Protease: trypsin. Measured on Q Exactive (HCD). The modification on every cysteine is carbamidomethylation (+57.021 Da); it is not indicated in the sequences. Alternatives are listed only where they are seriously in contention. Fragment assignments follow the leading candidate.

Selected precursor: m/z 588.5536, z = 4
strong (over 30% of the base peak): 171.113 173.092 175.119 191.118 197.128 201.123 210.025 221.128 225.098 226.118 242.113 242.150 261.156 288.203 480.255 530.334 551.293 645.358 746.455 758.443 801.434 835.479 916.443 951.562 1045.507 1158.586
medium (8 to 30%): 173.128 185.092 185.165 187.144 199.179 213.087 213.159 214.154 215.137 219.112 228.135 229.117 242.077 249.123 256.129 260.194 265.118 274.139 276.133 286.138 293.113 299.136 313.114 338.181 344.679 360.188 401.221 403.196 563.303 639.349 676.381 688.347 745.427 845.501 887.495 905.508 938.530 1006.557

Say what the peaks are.
| m/z | ion |
|---|---|
| 175.119 | y1 +R |
| 338.181 | y2 +Y |
| 480.255 | y4 +AA |
| 551.293 | y5 +A |
| 688.347 | y6 +H |
| 344.679 | y6++ |
| 801.434 | y7 +L |
| 401.221 | y7++ |
| 1045.507 | y9 +EN[Deamidated] |
| 1158.586 | y10 +I |
| 171.113 | b2 +AV |
| 242.150 | b3 +A |
| 214.154 | a3 |
| 676.381 | PQTHVI internal |

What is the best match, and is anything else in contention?
AVAFQNPQTHVIEN[Deamidated]LHAAAYR
ID confidence: near certain
Other contenders: none

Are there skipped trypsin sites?
There are none.

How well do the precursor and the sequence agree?
m/z (calc) = 588.5527; error = +1.5 ppm.